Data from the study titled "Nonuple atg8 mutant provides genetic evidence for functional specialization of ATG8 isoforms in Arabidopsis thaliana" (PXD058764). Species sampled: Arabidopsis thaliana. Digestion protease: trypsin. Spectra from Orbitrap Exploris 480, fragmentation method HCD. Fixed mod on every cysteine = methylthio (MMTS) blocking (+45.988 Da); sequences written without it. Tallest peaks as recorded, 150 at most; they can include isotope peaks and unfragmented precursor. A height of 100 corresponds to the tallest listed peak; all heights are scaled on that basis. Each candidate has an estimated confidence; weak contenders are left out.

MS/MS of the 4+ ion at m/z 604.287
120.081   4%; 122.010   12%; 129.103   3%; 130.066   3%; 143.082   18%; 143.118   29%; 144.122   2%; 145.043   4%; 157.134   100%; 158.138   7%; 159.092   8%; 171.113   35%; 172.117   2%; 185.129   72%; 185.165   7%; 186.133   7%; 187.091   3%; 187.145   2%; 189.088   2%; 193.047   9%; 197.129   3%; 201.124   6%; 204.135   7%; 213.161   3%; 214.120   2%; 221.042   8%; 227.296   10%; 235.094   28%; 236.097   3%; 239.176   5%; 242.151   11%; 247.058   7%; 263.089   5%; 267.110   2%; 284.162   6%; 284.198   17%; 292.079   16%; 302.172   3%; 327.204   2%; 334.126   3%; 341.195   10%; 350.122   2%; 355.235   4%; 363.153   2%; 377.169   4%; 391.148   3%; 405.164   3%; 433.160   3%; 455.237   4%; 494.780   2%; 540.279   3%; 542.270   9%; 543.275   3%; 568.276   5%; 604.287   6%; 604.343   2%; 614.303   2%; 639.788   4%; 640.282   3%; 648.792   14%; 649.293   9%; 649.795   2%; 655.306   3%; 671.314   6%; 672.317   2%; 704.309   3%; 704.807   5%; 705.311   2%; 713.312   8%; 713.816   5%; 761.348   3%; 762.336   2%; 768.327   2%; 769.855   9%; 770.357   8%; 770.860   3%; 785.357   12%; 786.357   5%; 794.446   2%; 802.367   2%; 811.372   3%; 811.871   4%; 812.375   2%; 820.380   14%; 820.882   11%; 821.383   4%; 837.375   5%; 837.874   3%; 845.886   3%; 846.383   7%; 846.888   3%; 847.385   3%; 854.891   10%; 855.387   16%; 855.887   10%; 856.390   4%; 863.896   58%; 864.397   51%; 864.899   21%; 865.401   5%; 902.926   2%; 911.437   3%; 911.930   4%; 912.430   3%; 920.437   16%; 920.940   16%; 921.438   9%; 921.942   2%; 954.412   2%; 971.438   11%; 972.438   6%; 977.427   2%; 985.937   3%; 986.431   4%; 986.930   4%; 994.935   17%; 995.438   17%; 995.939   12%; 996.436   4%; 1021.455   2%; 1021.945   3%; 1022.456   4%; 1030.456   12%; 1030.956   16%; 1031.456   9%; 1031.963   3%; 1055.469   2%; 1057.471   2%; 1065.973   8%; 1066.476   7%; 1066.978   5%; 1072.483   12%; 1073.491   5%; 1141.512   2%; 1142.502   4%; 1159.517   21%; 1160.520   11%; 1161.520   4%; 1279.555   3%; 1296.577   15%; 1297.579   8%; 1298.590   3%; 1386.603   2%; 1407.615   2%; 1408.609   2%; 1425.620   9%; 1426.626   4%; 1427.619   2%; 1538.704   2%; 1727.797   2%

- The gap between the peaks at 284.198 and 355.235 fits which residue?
  Taking the difference yields 71.037, in agreement with alanine (A), residue mass 71.037.

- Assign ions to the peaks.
  m/z 129.10: y1-H2O
m/z 143.08: int. AA
m/z 143.12: int. VA-CO
m/z 144.12: int. VA-CO M+1
m/z 157.13: a2
m/z 158.14: a2 M+1
m/z 159.09: imm W
m/z 171.11: int. VA
m/z 172.12: int. VA M+1
m/z 185.13: b2
m/z 185.17: int. LV-CO
m/z 186.13: b2 M+1
m/z 189.09: int. ST
m/z 193.05: int. AC-CO
m/z 201.12: int. IS
m/z 204.14: y2
m/z 213.16: int. LV
m/z 221.04: int. AC
m/z 235.09: int. CI-CO
m/z 236.10: int. CI-CO M+1
m/z 242.15: int. VAA
m/z 263.09: int. CI
m/z 267.11: int. EH
m/z 284.16: int. IST-H2O
m/z 284.20: b3
m/z 292.08: int. AAC
m/z 302.17: int. IST
m/z 334.13: int. ACI
m/z 341.20: y3
m/z 350.12: int. CIS
m/z 355.24: b4
m/z 391.15: int. VAAC
m/z 405.16: int. AACI
m/z 455.24: y4
m/z 542.27: y5
m/z 543.28: y5 M+1
m/z 604.29: precursor++++
m/z 639.79: y11-H2O++
m/z 648.79: y11++
m/z 649.29: y11++ M+1
m/z 649.80: y11++ M+2
m/z 671.31: y6
m/z 672.32: y6 M+1
m/z 704.31: y12-H2O++
m/z 704.81: y12-NH3++
m/z 705.31: y12-NH3++ M+1
m/z 713.31: y12++
m/z 713.82: y12++ M+1
m/z 761.35: y13-NH3++
m/z 768.33: y7-NH3
m/z 769.86: y13++
m/z 770.36: y13++ M+1
m/z 770.86: y13++ M+2
m/z 785.36: y7
m/z 786.36: y7 M+1
m/z 811.37: y14-H2O++
m/z 811.87: y14-NH3++
m/z 812.38: y14-NH3++ M+1
m/z 820.38: y14++
m/z 820.88: y14++ M+1
m/z 821.38: y14++ M+2
m/z 854.89: y15-H2O++
m/z 855.39: y15-NH3++
m/z 855.89: y15-NH3++ M+1
m/z 856.39: y15-NH3++ M+2
m/z 863.90: y15++
m/z 864.40: y15++ M+1
m/z 864.90: y15++ M+2
m/z 865.40: y15++ M+3
m/z 911.44: y16-H2O++
m/z 911.93: y16-NH3++
m/z 912.43: y16-NH3++ M+1
m/z 920.44: y16++
m/z 920.94: y16++ M+1
m/z 921.44: y16++ M+2
m/z 921.94: y16++ M+3
m/z 954.41: y8-NH3
m/z 971.44: y8
m/z 972.44: y8 M+1
m/z 985.94: y17-H2O++
m/z 986.43: y17-NH3++
m/z 986.93: y17-NH3++ M+1
m/z 994.94: y17++
m/z 995.44: y17++ M+1
m/z 995.94: y17++ M+2
m/z 996.44: y17++ M+3
m/z 1021.46: y18-H2O++
m/z 1021.95: y18-NH3++
m/z 1030.46: y18++
m/z 1030.96: y18++ M+1
m/z 1031.46: y18++ M+2
m/z 1031.96: y18++ M+3
m/z 1065.97: y19++
m/z 1066.48: y19++ M+1
m/z 1066.98: y19++ M+2
m/z 1072.48: y9
m/z 1073.49: y9 M+1
m/z 1141.51: y10-H2O
m/z 1159.52: y10
m/z 1160.52: y10 M+1
m/z 1161.52: y10 M+2
m/z 1279.56: y11-NH3
m/z 1296.58: y11
m/z 1297.58: y11 M+1
m/z 1298.59: y11 M+2
m/z 1407.62: y12-H2O
m/z 1408.61: y12-H2O M+1
m/z 1425.62: y12
m/z 1426.63: y12 M+1
m/z 1427.62: y12 M+2
m/z 1538.70: y13

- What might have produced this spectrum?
  ALVAACISTIEHSTWNESNHGK
P(correct): 99%
Alternatives: none found